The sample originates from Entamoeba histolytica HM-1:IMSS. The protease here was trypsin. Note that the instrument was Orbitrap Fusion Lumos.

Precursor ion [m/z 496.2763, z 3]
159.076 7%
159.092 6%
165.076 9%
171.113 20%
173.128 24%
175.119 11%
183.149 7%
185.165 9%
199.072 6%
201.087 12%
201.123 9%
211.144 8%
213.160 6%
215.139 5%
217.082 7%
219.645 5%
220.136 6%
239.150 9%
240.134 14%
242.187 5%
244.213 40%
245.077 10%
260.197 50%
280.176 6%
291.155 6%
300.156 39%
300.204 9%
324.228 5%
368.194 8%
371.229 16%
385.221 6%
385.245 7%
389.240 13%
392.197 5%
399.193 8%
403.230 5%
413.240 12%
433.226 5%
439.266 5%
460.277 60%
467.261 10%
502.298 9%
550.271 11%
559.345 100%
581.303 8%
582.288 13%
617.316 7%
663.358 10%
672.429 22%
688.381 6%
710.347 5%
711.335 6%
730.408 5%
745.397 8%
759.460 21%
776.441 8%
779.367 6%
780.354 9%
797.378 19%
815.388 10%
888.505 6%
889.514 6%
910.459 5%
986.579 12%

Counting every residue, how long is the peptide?
13 residues in total.

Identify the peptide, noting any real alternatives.
QKQVDESIVAEIK
Chance of being right: 0.99
Other possibilities: none found

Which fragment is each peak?
171.113 int VA, 173.128 int SI-CO, 185.165 int IV-CO, 199.072 int ES-H2O, 201.087 int AE, 201.123 int SI, 213.160 int IV, 217.082 int ES, 239.150 b2-H2O, 240.134 b2-NH3, 242.187 y2-H2O, 245.077 int DE, 260.197 y2, 280.176 y5++, 291.155 b5-H2O++, 300.156 int VAE, 368.194 b3-NH3, 371.229 y3-H2O, 385.221 b3, 389.240 y3, 399.193 b7-H2O++, 413.240 int IVAE, 460.277 y4, 467.261 b4-NH3, 559.345 y5, 581.303 b5-H2O, 582.288 b5-NH3, 672.429 y6, 710.347 b6-H2O, 711.335 b6-NH3, 759.460 y7, 797.378 b7-H2O, 815.388 b7, 888.505 y8, 889.514 y8 isotope, 910.459 b8-H2O

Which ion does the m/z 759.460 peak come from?
It is y7 at m/z 759.460: the last 7 residues (SIVAEIK), charge 1+.

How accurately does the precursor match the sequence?
Calculated m/z: 496.2752; error: +2.1 ppm.

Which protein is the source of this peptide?
Large ribosomal subunit protein eL6 (RPL6, O15595), residues 166 to 178; number of other genes with the same peptide: 1.

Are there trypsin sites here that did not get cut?
1 missed: after K2.